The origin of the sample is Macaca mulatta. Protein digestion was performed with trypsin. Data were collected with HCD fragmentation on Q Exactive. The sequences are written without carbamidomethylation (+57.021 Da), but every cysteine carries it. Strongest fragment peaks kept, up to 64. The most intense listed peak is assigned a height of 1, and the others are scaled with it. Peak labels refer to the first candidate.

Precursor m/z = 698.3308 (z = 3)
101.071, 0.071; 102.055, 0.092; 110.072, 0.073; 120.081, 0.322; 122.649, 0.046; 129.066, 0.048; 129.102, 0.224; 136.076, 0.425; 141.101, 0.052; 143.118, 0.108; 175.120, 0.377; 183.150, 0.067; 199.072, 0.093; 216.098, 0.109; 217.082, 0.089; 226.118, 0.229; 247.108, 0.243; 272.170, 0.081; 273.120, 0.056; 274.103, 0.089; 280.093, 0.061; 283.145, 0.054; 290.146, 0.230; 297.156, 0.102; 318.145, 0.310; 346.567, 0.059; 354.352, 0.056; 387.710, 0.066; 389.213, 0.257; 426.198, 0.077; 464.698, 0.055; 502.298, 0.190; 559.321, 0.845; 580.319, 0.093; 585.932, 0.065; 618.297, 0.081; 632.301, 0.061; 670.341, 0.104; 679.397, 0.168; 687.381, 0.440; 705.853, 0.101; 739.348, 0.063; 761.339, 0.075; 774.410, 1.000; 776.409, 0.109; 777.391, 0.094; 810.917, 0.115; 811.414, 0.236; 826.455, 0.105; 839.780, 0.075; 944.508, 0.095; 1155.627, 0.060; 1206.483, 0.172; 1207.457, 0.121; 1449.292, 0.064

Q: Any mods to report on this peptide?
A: No, there is none to report.

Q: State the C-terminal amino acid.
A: The residue is arginine (R).

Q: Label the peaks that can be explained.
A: 101.071 is Imm-Q, 102.055 is Imm-E, 136.076 is Imm-Y, 175.120 is y1+, 199.072 is int. SE-H2O, 216.098 is int. SQ, 217.082 is int. SE, 226.118 is int. PQ, 247.108 is b2-H2O+, 273.120 is y2-NH3+, 274.103 is int. SEG, 290.146 is y2+, 297.156 is int. APQ, 318.145 is b3-H2O+, 387.710 is y7++, 389.213 is y3+, 426.198 is int. PQAE, 502.298 is y4+, 559.321 is y5+, 632.301 is b6+, 670.341 is y6-NH3+, 687.381 is y6+, 761.339 is b7+, 774.410 is y7+, 944.508 is y9+, 1206.483 is b12+

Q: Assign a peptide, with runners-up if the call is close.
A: YTAPQAEGDSEGLSQGLVDR (99%)

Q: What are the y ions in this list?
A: y1, y2, y3, y4, y5, y6, y7 and y9.

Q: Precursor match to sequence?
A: The m/z calculates to 698.3309, so the error is -0.2 ppm.

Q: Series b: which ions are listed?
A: b6, b7 and b12.